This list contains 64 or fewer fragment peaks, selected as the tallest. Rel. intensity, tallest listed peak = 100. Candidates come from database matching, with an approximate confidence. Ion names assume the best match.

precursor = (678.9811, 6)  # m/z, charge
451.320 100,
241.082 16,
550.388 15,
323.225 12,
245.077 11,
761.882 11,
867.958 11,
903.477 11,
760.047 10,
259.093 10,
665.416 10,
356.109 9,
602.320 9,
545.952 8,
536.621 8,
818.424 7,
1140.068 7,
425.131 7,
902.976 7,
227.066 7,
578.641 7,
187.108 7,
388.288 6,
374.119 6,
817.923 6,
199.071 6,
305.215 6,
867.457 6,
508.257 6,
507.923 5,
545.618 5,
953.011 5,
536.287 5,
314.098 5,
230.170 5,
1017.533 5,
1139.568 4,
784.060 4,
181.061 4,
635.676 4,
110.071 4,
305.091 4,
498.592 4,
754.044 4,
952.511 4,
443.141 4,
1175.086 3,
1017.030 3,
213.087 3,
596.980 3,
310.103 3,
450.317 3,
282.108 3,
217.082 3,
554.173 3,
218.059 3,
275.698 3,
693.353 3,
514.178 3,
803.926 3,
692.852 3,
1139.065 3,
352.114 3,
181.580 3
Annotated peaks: 451.320 = y1; 550.388 = y2; 275.698 = y2^2; 665.416 = y3; 692.852 = b11^2; 507.923 = b12^3; 817.923 = b13^2; 545.618 = b13^3; 867.457 = b14^2; 578.641 = b14^3; 902.976 = b15^2; 602.320 = b15^3; 952.511 = b16^2; 1017.030 = b17^2; 1139.065 = b19^2; 217.082 = int(ED-28); 227.066 = int(ED-18); 241.082 = int(EE-18); 245.077 = int(ED); 259.093 = int(EE); 356.109 = int(EED-18); 374.119 = int(EED); 110.071 = H immonium; 305.215 = intact tag; 508.257 = b12^3 13C; 545.952 = b13^3 13C; 693.353 = b11^2 13C; 818.424 = b13^2 13C; 867.958 = b14^2 13C; 903.477 = b15^2 13C; 953.011 = b16^2 13C; 1017.533 = b17^2 13C; 1139.568 = b19^2 13C; 1140.068 = b19^2 13C2
Top candidate: [TMTpro]-C[Carbamidomethyl]GSGPVHISGQHLVAVEEDAES[Phospho]EDEEEEDVK[TMTpro] (90%)
Species: Homo sapiens | Observed mass: 4067.843 Da | Stretches of unproven order: C1-Q11, E18-D19, A20-E28

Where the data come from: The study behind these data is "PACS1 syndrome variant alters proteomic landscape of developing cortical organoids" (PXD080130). Species of origin: Homo sapiens. Sample conditions: material: cortical organoids. The proteins underwent trypsin digestion. Instrument: Orbitrap Fusion Lumos, HCD.